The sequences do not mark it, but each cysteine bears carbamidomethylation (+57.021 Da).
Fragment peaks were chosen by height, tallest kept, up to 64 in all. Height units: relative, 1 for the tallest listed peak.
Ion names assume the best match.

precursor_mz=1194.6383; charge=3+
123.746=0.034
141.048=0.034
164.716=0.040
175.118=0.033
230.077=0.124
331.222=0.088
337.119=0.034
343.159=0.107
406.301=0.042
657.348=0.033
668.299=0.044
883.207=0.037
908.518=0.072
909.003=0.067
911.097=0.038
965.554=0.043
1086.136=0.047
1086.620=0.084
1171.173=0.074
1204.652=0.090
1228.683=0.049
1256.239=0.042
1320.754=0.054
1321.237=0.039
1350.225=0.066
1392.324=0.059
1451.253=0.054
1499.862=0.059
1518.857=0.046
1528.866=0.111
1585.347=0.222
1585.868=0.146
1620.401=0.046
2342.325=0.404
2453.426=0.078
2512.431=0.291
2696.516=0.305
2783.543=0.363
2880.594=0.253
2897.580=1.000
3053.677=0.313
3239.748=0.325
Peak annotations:
175.118  y1 +R
331.222  y2 +R
1204.652  y10
908.518  y16^2+
1171.173  y21^2+
1256.239  y23^2+ +GL
2696.516  y25 +GQ
2783.543  y26 +S
2897.580  y27 +N
3053.677  y29 +GV
3239.748  y31 +AD
1620.401  y31^2+
230.077  b2 +ND
343.159  b3 +L
2880.594  y27-NH3
1518.857  y29-NH3^2+
668.299  b7-NH3
Likeliest peptide: NDLADGVNSGQGLGIEIIGTLQLVLCVLATTDRR
Posterior probability: 0.90
Molecular formula: C152H261N45O52S
Share of listed intensity explained: 61%
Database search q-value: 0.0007
From protein: Aquaporin-1 (AQP1, P29972)
Position in protein: 127-160
Taxon: Homo sapiens
Measured neutral mass: 3580.893 Da
Stretches of unproven order: N1-D2, A4-D5, G6-V7, G10-Q11, G12-L13, G14-I18, G19-V24, L25-D32

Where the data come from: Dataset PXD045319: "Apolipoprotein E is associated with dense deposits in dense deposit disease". The material is from Homo sapiens. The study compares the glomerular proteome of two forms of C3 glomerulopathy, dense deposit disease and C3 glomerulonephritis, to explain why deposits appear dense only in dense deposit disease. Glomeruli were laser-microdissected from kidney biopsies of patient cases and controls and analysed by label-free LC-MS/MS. Digested with trypsin.